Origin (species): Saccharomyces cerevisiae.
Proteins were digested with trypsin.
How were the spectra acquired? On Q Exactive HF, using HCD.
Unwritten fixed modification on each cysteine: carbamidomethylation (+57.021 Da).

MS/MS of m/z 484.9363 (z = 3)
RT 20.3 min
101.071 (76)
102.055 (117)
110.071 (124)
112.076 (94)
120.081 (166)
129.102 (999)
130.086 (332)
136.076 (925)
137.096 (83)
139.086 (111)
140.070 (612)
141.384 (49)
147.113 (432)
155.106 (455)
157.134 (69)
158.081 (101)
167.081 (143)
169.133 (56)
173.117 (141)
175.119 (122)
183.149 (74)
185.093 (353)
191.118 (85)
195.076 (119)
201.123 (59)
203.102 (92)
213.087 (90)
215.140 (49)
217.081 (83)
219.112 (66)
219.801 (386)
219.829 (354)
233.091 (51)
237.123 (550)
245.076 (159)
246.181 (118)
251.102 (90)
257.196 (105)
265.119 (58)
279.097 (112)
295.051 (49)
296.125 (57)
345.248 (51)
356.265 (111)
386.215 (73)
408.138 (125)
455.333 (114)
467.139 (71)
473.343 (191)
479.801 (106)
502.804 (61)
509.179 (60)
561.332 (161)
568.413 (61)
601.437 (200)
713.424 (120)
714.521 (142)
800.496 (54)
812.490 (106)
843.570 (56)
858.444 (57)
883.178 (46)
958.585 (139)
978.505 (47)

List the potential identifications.
1) ETTYDEIKKVVK	very strong, 99%

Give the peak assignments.
a1 102.055
y1-H2O 129.102
y1-NH3 130.086
Imm-Y 136.076
y1 147.113
a2 203.102
b2-H2O 213.087
y2 246.181
y3 345.248
int. KKV 356.265
int. YDE 408.138
y4-H2O 455.333
y4 473.343
y8²⁺ 479.801
y9²⁺ 561.332
y5 601.437
y6 714.521
y7 843.570
y8 958.585